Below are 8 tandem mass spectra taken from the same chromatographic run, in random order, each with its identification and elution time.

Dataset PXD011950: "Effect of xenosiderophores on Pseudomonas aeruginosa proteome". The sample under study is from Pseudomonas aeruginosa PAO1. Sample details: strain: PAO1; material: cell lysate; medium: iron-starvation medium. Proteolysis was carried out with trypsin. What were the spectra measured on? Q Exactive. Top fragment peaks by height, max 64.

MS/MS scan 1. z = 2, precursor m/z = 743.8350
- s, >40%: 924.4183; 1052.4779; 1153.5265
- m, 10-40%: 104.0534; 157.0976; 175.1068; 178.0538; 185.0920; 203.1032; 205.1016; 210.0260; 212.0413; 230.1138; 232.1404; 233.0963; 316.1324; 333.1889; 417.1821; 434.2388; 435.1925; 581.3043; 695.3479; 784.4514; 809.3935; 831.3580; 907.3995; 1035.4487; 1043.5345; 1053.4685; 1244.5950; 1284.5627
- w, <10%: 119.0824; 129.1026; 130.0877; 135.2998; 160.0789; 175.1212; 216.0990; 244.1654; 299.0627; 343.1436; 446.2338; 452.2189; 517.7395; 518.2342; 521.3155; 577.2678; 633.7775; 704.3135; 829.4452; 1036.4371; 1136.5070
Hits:
* TTMTQN[Deamidated]NNFTTGR | probable, 95%
Ion assignments:
924.42	y8
1153.53	y10
1052.48	y9
104.05	imm(M)
203.10	b2
809.39	y7
1284.56	y11
434.24	y4
316.13	b3-H2O
185.09	b2-H2O
695.35	y6
175.11	a2
233.10	TM internal
333.19	y3
1035.45	y9-NH3
581.30	y5
230.11	TQ internal
232.14	y2
417.18	b4-H2O
205.10	TM-CO internal
435.19	b4
907.40	y8-NH3
1136.51	y10-NH3
633.78	y11-H2O²⁺
577.27	y10²⁺
517.74	y9-H2O²⁺
175.12	y1
518.23	y9-NH3²⁺
RT: 56.3 min

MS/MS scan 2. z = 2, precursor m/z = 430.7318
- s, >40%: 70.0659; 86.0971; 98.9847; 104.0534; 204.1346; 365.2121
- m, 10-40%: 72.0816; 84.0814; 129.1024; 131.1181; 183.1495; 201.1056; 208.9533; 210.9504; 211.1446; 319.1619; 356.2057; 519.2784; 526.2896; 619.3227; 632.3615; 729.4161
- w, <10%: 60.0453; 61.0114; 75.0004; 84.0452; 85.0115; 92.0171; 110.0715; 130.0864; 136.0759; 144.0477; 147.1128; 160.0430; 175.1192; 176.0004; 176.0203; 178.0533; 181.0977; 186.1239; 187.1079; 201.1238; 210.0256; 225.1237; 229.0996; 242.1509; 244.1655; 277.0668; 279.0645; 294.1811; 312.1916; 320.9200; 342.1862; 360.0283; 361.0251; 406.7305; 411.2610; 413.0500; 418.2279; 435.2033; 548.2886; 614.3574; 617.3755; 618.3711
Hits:
* MPLTVN[Deamidated]GK | confident, 99%
Ion assignments:
104.05	imm(M)
365.21	y7²⁺
86.10	imm(L/I)
70.07	imm(P)
204.13	y2
519.28	y5
129.10	y1-H2O
183.15	PL-CO internal
84.08	imm(K-NH3)
632.36	y6
729.42	y7
211.14	PL internal
319.16	y3
201.11	a2
72.08	imm(V)
526.29	PLTVN[Deamidated] internal
356.21	y7-H2O²⁺
418.23	y4
342.19	b3
147.11	y1
312.19	PLT internal
229.10	b2
186.12	y2-H2O
294.18	PLT-H2O internal
130.09	y1-NH3
201.12	TV internal
187.11	y2-NH3
614.36	y6-H2O
411.26	PLTV internal
RT: 57.3 min

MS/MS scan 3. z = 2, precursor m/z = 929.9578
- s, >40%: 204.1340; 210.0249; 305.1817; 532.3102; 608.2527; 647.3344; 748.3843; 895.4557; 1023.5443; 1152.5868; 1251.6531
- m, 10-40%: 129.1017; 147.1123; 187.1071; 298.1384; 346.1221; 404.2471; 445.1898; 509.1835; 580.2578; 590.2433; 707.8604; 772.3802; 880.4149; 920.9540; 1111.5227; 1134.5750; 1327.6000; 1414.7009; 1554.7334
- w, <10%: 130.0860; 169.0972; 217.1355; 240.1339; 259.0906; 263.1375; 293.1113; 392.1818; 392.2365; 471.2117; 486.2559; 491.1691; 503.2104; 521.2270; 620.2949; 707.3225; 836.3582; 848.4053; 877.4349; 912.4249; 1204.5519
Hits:
* VSEEYVEKFTN[Deamidated]GAVTGK | confident, 99%
Ion assignments:
305.18	y3
1152.59	y11
532.31	y6
895.46	y9
1251.65	y12
647.33	y7
204.13	y2
1023.54	y10
608.25	b5
748.38	y8
920.95	p-H2O²⁺
445.19	b4
880.41	y16²⁺
1327.60	b11
129.10	y1-H2O
580.26	a5
1134.58	y11-H2O
772.38	y14²⁺
509.18	SEEY internal
346.12	SEE internal
298.14	b3-H2O
1414.70	y13
707.86	y13²⁺
404.25	y4
1554.73	b14
187.11	b2
1111.52	b9
590.24	b5-H2O
147.11	y1
836.36	b7
392.18	EYV internal
707.32	b6
877.43	y9-H2O
263.14	YV internal
169.10	b2-H2O
293.11	EY internal
259.09	EE internal
130.09	y1-NH3
RT: 81.4 min

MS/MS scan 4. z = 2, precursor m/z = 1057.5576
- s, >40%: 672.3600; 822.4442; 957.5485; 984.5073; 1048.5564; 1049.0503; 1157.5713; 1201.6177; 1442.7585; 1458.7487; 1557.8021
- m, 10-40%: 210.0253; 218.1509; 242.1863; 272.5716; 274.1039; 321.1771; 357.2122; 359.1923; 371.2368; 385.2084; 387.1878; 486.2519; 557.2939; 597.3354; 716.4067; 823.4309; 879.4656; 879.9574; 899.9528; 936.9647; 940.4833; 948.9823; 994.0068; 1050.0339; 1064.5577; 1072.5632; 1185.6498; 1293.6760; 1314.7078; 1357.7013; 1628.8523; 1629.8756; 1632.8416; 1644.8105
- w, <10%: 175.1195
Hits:
* GTDLVAVTGVHIEPLGAYSSK | confident, 99%
Ion assignments:
1049.05	p-NH3²⁺
1201.62	y11
822.44	y8
1458.75	y14
1048.56	p-H2O²⁺
1557.80	y15
984.51	b20²⁺
1628.85	y16
1357.70	y13
557.29	b6
387.19	b4
321.18	y3
274.10	b3
1064.56	y10
359.19	a4
486.25	b5
Further peaks fit a co-eluting peptide: IKDLSDEQIDQLRNEVAK [z=2] - y2 218.15, b2 242.19, b3 357.21, y6 716.41, y8 957.55, b10 1157.57, y10 1185.65, y12 1442.76, y14 1644.81
RT: 111.9 min

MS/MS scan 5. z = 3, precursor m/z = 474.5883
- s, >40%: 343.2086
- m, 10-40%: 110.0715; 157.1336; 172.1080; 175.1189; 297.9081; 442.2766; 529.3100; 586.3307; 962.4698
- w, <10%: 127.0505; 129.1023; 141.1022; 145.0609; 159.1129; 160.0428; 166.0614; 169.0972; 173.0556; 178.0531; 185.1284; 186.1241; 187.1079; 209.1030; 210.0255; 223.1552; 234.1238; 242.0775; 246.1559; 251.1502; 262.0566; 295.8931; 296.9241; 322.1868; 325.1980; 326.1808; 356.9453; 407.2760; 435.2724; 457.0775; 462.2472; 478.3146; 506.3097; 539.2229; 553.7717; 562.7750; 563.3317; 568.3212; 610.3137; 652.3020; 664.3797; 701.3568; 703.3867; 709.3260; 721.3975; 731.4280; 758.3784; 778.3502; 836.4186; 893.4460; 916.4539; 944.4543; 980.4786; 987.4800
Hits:
* AIIHAGTGN[Deamidated]GSVPAR | confident, 99%
Ion assignments:
343.21	y3
157.13	a2
175.12	y1
172.11	y3²⁺
529.31	y5
442.28	y4
586.33	y6
962.47	b11-H2O
110.07	imm(H)
251.15	IH internal
506.31	b5
980.48	b11
246.16	y2
326.18	y3-NH3
435.27	b4
185.13	b2
893.45	b10
987.48	y11
562.78	y12²⁺
159.11	SV-CO internal
209.10	HA internal
664.38	b7
721.40	b8
701.36	y7
145.06	GS internal
322.19	IHA internal
916.45	y10
173.06	GN[Deamidated] internal
325.20	y3-H2O
836.42	b9
169.10	PA internal
758.38	y8
563.33	b6
141.10	PA-CO internal
187.11	SV internal
703.39	b8-H2O
407.28	a4
478.31	a5
610.31	y13-H2O²⁺
127.05	GS-H2O internal
553.77	y12-H2O²⁺
223.16	IH-CO internal
568.32	y6-H2O
RT: 53.0 min

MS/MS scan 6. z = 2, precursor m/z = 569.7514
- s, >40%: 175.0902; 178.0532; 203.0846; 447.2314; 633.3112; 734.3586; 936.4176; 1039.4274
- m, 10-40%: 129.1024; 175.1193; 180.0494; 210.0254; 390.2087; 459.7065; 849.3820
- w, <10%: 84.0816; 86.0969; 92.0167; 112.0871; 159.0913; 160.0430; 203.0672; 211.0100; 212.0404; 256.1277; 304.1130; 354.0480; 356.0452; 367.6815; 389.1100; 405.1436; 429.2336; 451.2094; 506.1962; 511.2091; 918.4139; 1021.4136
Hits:
* VCSDTWGGSAR | confident, 99%
Ion assignments:
447.23	y5
633.31	y6
175.09	a2
936.42	y9
203.08	b2
1039.43	y10
734.36	y7
390.21	y4
849.38	y8
175.12	y1
459.71	y9-H2O²⁺
203.07	SD internal
159.09	imm(W)
304.11	SDT internal
405.14	b4
1021.41	y10-H2O
112.09	imm(R-NH3)
918.41	y9-H2O
367.68	y7²⁺
506.20	b5
511.21	y10-H2O²⁺
RT: 51.8 min

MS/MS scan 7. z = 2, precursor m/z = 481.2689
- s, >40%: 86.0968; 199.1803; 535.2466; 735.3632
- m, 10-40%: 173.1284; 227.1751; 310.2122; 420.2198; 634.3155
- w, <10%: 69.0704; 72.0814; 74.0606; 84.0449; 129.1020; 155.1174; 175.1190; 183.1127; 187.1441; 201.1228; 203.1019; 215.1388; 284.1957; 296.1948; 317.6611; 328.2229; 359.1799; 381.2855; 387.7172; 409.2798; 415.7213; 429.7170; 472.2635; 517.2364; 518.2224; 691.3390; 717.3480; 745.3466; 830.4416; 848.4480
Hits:
* ILTVN[Deamidated]GTSR | confident, 99%
Ion assignments:
86.10	imm(L/I)
199.18	a2
535.25	y5
735.36	y7
227.18	b2
420.22	y4
634.32	y6
173.13	TV-CO internal
310.21	b3-H2O
415.72	y8-H2O²⁺
328.22	b3
848.45	y8
201.12	TV internal
518.22	y5-NH3
175.12	y1
215.14	LT internal
72.08	imm(V)
472.26	p-H2O²⁺
74.06	imm(T)
183.11	TV-H2O internal
359.18	y7-H2O²⁺
517.24	y5-H2O
317.66	y6²⁺
187.14	LT-CO internal
830.44	y8-H2O
409.28	b4-H2O
717.35	y7-H2O
RT: 52.4 min

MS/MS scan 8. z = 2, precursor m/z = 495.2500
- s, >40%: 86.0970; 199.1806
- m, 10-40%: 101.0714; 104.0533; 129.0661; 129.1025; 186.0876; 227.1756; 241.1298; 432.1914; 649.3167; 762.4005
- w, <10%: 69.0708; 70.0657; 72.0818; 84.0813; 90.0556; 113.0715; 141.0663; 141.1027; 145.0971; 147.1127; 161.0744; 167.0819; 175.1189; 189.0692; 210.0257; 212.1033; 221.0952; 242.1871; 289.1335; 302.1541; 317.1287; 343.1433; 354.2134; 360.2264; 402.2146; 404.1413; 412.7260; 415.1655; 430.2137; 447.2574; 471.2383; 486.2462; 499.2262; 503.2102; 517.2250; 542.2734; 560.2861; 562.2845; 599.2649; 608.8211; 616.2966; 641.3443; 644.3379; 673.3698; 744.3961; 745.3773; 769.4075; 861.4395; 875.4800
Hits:
* GAGMIKPNMA | confident, 99%
Ion assignments:
86.10	imm(L/I)
104.05	imm(M)
101.07	a2
432.19	y4
129.07	b2
186.09	b3
560.29	y5
70.07	imm(P)
212.10	PN internal
673.37	y6
769.41	b8
861.44	y8
84.08	imm(K-NH3)
90.06	y1
221.10	y2
317.13	b4
161.07	GM-CO internal
189.07	GM internal
242.19	IK internal
486.25	p-H2O²⁺
343.14	PNM internal
471.24	KPNM internal
430.21	b5
302.15	GMI internal
289.13	a4
415.17	y4-NH3
402.21	a5
RT: 58.0 min